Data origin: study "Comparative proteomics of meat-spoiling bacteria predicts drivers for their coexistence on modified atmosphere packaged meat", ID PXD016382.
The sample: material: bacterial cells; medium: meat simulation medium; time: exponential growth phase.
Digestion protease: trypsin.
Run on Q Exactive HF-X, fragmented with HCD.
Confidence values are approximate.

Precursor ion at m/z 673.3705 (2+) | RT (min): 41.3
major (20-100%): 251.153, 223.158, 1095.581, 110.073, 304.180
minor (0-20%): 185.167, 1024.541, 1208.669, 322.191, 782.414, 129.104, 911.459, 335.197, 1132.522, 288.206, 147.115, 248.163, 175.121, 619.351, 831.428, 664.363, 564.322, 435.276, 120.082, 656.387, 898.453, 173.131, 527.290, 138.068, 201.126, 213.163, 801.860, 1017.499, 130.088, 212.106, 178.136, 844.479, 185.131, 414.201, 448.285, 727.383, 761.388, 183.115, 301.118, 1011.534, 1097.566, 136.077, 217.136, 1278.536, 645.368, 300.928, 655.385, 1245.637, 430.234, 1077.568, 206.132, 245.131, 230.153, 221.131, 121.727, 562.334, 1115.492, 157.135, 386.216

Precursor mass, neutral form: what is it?
With 1.00728 as the proton mass, (m/z − 1.00728) × 2 = 1344.726 Da.

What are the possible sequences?
HLALEYGNLSTK
Assignment confidence: high
Also possible: n/a

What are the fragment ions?
110.073 immonium H; 129.104 y1-18; 130.088 y1-17; 136.077 immonium Y; 147.115 y1; 157.135 internal LA-28; 173.131 internal LS-28; 183.115 internal LS-18; 185.131 internal LA; 201.126 internal LS; 223.158 a2; 230.153 y2-18; 248.163 y2; 251.153 b2; 304.180 b3-18; 322.191 b3; 335.197 y3; 435.276 b4; 448.285 y4; 564.322 b5; 619.351 y6; 664.363 prec-18^2; 727.383 b6; 782.414 y7; 898.453 b8; 911.459 y8; 1011.534 b9; 1024.541 y9; 1077.568 y10-18; 1095.581 y10; 1208.669 y11

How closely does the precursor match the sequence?
Computed m/z 673.3592, giving +16.8 ppm error.